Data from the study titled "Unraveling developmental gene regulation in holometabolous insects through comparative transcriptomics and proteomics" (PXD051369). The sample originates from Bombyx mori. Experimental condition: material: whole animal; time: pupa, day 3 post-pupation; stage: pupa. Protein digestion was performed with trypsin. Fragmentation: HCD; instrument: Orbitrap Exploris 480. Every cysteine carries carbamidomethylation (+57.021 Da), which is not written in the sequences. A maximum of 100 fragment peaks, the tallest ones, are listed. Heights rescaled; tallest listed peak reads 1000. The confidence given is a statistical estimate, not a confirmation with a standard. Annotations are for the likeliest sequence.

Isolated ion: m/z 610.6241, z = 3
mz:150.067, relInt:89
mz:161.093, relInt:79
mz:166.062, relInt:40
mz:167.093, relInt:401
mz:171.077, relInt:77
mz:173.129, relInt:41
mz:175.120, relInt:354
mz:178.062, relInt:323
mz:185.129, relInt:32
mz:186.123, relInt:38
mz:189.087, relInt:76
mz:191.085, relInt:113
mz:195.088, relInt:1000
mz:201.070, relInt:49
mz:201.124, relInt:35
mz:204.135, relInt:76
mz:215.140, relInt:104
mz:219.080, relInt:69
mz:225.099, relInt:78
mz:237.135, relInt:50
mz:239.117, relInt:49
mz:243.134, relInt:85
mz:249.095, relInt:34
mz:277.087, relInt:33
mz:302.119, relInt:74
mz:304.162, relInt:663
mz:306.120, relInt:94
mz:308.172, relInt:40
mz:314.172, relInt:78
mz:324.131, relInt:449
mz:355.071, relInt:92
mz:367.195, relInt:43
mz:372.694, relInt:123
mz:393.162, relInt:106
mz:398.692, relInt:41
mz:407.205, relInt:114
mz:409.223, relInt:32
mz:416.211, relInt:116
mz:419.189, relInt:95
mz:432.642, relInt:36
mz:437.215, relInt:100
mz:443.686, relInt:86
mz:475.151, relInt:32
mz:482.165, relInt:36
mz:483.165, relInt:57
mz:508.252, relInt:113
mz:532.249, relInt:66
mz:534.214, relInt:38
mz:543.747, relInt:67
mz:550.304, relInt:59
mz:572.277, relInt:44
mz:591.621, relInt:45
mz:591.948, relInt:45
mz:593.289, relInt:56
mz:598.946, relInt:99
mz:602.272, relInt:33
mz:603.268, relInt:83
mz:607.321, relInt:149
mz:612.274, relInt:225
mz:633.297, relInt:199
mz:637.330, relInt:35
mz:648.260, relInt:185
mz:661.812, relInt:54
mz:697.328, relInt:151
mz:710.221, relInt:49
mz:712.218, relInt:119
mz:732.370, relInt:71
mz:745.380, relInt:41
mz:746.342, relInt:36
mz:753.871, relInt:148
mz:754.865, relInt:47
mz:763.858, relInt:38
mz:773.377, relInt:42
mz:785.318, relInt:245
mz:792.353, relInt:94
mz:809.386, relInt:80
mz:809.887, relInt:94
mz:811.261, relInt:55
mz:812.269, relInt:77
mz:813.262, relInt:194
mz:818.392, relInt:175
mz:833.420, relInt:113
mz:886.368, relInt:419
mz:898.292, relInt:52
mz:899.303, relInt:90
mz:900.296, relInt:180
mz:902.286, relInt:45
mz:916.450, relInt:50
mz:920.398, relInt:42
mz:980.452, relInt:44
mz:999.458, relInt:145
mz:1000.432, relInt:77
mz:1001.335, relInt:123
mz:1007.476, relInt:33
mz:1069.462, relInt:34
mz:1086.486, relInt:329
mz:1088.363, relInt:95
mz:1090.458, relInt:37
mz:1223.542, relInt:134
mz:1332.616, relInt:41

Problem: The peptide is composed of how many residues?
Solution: The peptide is 16 residues long.

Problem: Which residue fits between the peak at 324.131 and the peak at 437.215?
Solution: Gap: 113.084 | Match: leucine or isoleucine (L/I) | Residue mass: 113.084

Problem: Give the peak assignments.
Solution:
y1 +R	175.120
y2 +E	304.162
y3 +D	419.189
y4 +D	534.214
y5 +N	648.260
y6 +H	785.318
y6^2	393.162
y7 +T	886.368
y7^2	443.686
y8 +I	999.458
y9 +S	1086.486
y9^2	543.747
y10 +H	1223.542
y10^2	612.274
y11^2 +V	661.812
y12^2 +A	697.328
y13^2 +I	753.871
y14^2 +E	818.392
y15^3 +H	591.621
b2 +GH	195.088
b3 +E	324.131
b4 +I	437.215
b5 +A	508.252
b6 +V	607.321
b7^2 +H	372.694
b8^2 +S	416.211
b14^2	763.858
y9-17	1069.462
y10-18^2	603.268
y14-18^2	809.386
b3-18	306.120
b8-18^2	407.205
a2	167.093
a4	409.223
int. SI-28	173.129
int. IA	185.129
int. SI	201.124
int. IT	215.140
int. HS	225.099
int. VH	237.135
int. EI	243.134
int. AVH	308.172
int. EIA	314.172
int. HNDD	482.165
y14-18^2 iso1	809.887

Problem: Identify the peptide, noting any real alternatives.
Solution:
#1 GHEIAVHSITHNDDER: 0.99